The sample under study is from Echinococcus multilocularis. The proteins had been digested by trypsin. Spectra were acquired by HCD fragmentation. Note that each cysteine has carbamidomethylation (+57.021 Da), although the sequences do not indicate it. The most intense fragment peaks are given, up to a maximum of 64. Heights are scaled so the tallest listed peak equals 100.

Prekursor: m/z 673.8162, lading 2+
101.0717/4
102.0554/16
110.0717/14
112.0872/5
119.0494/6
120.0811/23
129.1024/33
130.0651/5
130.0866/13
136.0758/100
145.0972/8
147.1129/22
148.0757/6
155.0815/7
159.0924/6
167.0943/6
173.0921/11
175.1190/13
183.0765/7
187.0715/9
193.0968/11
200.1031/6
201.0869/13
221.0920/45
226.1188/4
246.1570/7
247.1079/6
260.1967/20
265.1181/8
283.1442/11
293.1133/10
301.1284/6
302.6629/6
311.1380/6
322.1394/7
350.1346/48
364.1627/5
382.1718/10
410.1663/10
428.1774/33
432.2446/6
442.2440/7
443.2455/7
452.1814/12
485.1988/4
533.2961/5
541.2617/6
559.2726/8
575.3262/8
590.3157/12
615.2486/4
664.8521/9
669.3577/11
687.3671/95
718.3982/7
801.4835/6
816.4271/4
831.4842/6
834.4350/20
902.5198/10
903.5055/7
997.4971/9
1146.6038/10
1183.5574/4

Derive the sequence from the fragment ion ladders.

Converting the precursor at m/z 673.8162 (2+) to neutral mass gives 1345.618 Da.

Take water plus a proton (19.018) as the start and read the y series from the C-terminus:
y1 147.1129: +128.0951 = K
y2 260.1967: +113.0838 = L/I
y4 432.2446: +172.0479 = possibly D + G
y5 533.2961: +101.0515 = T
y6 590.3157: +57.0196 = G
y7 687.3671: +97.0514 = P
y8 834.4350: +147.0679 = F
y9 997.4971: +163.0621 = Y
y? 1183.5574: +186.0603 = possibly W, or A + D, or E + G
How far from the last y ion to MH+? 163.07 = Y

b series from the N-terminal end, starting value H+ (1.007):
b2 221.0920: +220.0847 = possibly G + Y
b3 350.1346: +129.0426 = E

Between the cleavages of b 221.0920 and y 1183.5574, by the precursor mass: 57.02 = G

From these steps alone: YGEYFPGT{172.0479}LK. Each L may be isoleucine.

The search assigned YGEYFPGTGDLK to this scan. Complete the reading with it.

172.0479: GD, 172.048 by calculation
Peptide mass: 1345.619 Da (calculated).

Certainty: 0.99
Marked peaks: 102.0554 is imm. E | 120.0811 is imm. F | 129.1024 is y1-H2O+ | 130.0866 is y1-NH3+ | 136.0758 is imm. Y | 147.1129 is y1+ | 155.0815 is internal PG | 187.0715 is internal GE | 193.0968 is a2+ | 221.0920 is b2+ | 260.1967 is y2+ | 265.1181 is internal EY-CO | 283.1442 is internal YF-CO | 293.1133 is internal EY | 311.1380 is internal YF | 322.1394 is a3+ | 350.1346 is b3+ | 428.1774 is internal PGTGD | 432.2446 is y4+ | 533.2961 is y5+ | 541.2617 is internal PGTGDL | 590.3157 is y6+ | 669.3577 is y7-H2O+ | 687.3671 is y7+ | 816.4271 is y8-H2O+ | 834.4350 is y8+ | 997.4971 is y9+ | 1183.5574 is y11+